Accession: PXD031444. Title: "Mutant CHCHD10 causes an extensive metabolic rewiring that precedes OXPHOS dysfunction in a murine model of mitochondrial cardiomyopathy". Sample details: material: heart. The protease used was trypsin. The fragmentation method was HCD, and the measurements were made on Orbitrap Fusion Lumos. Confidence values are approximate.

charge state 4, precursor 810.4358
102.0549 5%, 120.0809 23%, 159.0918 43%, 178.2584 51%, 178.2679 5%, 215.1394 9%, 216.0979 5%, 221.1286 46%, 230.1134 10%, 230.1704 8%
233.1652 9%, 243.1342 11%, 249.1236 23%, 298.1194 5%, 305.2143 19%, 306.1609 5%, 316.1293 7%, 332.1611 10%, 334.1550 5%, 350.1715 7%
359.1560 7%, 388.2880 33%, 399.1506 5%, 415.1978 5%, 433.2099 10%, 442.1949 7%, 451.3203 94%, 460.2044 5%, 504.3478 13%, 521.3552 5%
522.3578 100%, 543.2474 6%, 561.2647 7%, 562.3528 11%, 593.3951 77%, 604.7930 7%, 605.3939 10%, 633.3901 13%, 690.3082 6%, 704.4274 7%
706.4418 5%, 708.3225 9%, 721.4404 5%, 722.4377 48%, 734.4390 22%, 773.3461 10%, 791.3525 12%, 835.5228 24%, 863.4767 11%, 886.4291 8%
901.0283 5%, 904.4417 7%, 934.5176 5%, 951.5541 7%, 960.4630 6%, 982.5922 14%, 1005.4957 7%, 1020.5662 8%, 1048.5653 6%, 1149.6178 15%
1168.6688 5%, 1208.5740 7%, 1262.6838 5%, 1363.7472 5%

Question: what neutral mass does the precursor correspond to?
In daltons, 3237.714, from (m/z − 1.00728) × 4.

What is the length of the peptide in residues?
23 residues.

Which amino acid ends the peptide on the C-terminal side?
That is lysine (K).

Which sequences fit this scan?
TFTTQETITNAETAK(tmtpro)EWFLEAAK(tmtpro)
Reliability: very strong, 99%

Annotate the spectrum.
m/z 451.32: y1
m/z 522.36: y2
m/z 593.40: y3
m/z 722.44: y4
m/z 835.52: y5
m/z 982.59: y6
m/z 1168.67: y7
m/z 901.03: y10^2
m/z 951.55: y11^2
m/z 249.12: b2
m/z 350.17: b3
m/z 708.32: b6
m/z 1208.57: b11
m/z 504.35: y2-18
m/z 704.43: y4-18
m/z 332.16: b3-18
m/z 433.21: b4-18
m/z 561.26: b5-18
m/z 690.31: b6-18
m/z 791.35: b7-18
m/z 904.44: b8-18
m/z 1005.50: b9-18
m/z 221.13: a2
m/z 215.14: internal-TI
m/z 216.10: internal-TN
m/z 230.11: internal-TQ
m/z 243.13: internal-LE
m/z 298.12: internal-EW-18
m/z 306.16: internal-WF-28
m/z 316.13: internal-EW
m/z 334.16: internal-WF
m/z 359.16: internal-TQE
m/z 460.20: internal-TTQE
m/z 562.35: internal-K(tmtpro)E
m/z 605.39: internal-TAK(tmtpro)
m/z 633.39: internal-AK(tmtpro)E
m/z 734.44: internal-ETAK(tmtpro)
m/z 102.05: imm. E
m/z 120.08: imm. F
m/z 159.09: imm. W
m/z 305.21: whole tag